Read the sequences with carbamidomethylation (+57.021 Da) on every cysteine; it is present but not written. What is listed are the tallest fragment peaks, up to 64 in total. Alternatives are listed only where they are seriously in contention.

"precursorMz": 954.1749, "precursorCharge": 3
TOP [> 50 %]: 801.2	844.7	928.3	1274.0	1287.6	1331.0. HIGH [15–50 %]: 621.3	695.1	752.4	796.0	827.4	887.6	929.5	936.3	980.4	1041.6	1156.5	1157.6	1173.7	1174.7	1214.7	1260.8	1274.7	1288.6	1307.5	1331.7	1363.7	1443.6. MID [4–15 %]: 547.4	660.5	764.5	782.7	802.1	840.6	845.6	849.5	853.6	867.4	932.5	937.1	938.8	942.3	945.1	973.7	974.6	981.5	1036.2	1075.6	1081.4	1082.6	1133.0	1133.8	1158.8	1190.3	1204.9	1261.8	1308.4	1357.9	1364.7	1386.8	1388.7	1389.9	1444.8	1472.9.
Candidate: TVNPALDLHIVSPDPSTEQSVILWTK (confidence 99%)
Theoretical neutral mass: 2859.5018 Da | Error: +0.4 ppm | Matched intensity: 44% | Cleavages seen: 11 of 25 | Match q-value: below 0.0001 | Species: Magallana gigas | Precursor neutral mass: 2859.503 Da
Assigned peaks:
y4: 547.4
y5: 660.5
y12: 1388.7
y12^2: 695.1
y13^2: 752.4
y14^2: 801.2
y15^2: 844.7
y19^2: 1075.6
y20^2: 1133.0
y23^2: 1274.0
y24^2: 1331.0
y24^3: 887.6
b11: 1173.7
b12: 1260.8
b14: 1472.9
b24^2: 1307.5
y11-NH3: 1274.7
b25^2 or b13: 1357.9
b11 M+1: 1174.7
b12 M+1: 1261.8
y12 M+1: 1389.9

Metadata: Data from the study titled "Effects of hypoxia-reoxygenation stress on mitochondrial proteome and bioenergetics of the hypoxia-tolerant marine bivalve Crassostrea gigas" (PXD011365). Origin (species): Magallana gigas. Experimental condition: material: gill mitochondria; extract: phosphoprotein-enriched mitochondrial proteins. Proteins were digested with trypsin. Fragment tolerance: 0.5 m/z.